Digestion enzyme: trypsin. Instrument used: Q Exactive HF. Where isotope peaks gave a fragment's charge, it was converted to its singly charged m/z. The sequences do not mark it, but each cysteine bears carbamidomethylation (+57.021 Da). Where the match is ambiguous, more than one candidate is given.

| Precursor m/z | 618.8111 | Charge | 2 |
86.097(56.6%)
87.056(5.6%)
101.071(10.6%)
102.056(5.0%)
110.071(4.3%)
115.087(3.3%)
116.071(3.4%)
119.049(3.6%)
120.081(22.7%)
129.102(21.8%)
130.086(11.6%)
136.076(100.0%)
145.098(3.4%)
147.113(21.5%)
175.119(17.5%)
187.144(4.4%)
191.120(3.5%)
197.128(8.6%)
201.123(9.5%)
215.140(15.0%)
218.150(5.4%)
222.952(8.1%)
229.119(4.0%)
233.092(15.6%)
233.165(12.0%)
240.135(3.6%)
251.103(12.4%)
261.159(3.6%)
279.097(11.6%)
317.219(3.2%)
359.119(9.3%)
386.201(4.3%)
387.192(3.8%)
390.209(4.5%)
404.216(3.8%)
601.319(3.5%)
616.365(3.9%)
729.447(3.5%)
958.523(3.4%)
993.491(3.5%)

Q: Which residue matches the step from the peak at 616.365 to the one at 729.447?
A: The distance between the peaks is 113.082, which fits the residue mass of leucine or isoleucine (L/I), 113.084.

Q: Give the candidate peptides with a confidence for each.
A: YDNDLAEVVAK
Assignment confidence: 99%

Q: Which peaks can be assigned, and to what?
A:
y1 147.113
y2 218.150
y3 317.219
y6 616.365
y7 729.447
y9 958.523
b2 279.097
y1-H2O 129.102
y1-NH3 130.086
y2-NH3 201.123
a2 251.103
DL internal 229.119
imm(L/I) 86.097
imm(N) 87.056
imm(E) 102.056
imm(Y) 136.076